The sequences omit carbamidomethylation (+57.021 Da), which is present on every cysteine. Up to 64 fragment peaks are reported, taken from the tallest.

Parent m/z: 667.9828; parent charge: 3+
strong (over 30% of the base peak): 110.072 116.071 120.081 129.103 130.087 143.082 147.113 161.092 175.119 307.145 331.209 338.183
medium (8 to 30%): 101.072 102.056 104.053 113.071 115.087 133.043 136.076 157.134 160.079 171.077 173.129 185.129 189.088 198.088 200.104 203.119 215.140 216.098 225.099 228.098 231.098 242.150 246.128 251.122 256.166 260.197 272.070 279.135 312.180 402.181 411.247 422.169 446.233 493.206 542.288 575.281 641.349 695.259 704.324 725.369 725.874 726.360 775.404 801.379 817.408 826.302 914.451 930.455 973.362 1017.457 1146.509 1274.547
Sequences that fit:
1. AALAQCLQESECVMVHR: 0.99
Calculated monoisotopic mass: 2000.9230 Da
Bonds covered: 11 of 16
Species: Neurospora crassa
Order taken from the database: A4-L7, S10-E11
Explained peaks: y1 +R at 175.12; y2 +H at 312.18; y3 +V at 411.25; y4 +M at 542.29; y5 +V at 641.35; y6 +C at 801.38; y8 +SE at 1017.46; y9 +E at 1146.51; y10 +Q at 1274.55; b2 +AA at 143.08; b3 +L at 256.17; a2 at 115.09; int(QCL) at 402.18; imm(Q) at 101.07; imm(E) at 102.06; imm(M) at 104.05; imm(H) at 110.07; imm(C(cam)) at 133.04

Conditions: The analysed material came from Neurospora crassa. Sample conditions: strain: FGSC 2489; genotype: wild type; medium: Vogel's salts, pre-grown on 2% sucrose; treatment: D-xylose; dose: 2 mM; time: 2 minute. Digestion was done with trypsin. The instrument used was Q Exactive.